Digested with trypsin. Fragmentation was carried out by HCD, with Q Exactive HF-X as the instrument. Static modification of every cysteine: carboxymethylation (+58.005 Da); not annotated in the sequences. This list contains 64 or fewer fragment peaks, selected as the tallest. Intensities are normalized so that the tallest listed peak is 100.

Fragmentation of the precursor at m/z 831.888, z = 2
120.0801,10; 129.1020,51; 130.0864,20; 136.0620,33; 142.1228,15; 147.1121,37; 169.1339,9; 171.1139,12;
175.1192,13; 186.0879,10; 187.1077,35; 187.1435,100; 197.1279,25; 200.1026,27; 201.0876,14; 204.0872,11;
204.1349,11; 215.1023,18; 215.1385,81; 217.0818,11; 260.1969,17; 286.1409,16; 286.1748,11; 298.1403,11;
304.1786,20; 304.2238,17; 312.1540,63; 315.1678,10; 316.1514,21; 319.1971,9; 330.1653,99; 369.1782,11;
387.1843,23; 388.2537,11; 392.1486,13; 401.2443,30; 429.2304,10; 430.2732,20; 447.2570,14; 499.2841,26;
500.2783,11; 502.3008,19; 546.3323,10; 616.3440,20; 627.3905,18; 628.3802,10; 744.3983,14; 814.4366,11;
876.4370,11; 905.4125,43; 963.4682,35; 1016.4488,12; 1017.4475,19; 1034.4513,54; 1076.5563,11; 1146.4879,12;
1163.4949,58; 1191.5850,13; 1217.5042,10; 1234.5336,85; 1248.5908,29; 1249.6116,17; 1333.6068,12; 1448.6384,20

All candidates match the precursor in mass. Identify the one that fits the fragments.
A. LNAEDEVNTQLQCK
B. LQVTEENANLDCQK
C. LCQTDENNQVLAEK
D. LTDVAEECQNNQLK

D, peptide LTDVAEECQNNQLK. Matched ions (b and y): 1 for A, 1 for B, 1 for C and 16 for D.

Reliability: 0.99
Ion assignments: {"y1-H2O": 129.1020, "y1-NH3": 130.0864, "y1": 147.1121, "VA internal": 171.1139, "DV-CO internal": 187.1077, "a2": 187.1435, "b2-H2O": 197.1279, "AE internal": 201.0876, "DV internal": 215.1023, "b2": 215.1385, "TD internal": 217.0818, "y2": 260.1969, "DVA internal": 286.1409, "TDV-H2O internal": 298.1403, "b3-H2O": 312.1540, "TDV internal": 316.1514, "b3": 330.1653, "TDVA internal": 387.1843, "y3": 388.2537, "b4": 429.2304, "b5": 500.2783, "y4": 502.3008, "y5": 616.3440, "y6": 744.3983, "y7": 905.4125, "y8-H2O": 1016.4488, "y8": 1034.4513, "y9-NH3": 1146.4879, "y9": 1163.4949, "y10-NH3": 1217.5042, "y10": 1234.5336, "y11": 1333.6068, "y12": 1448.6384}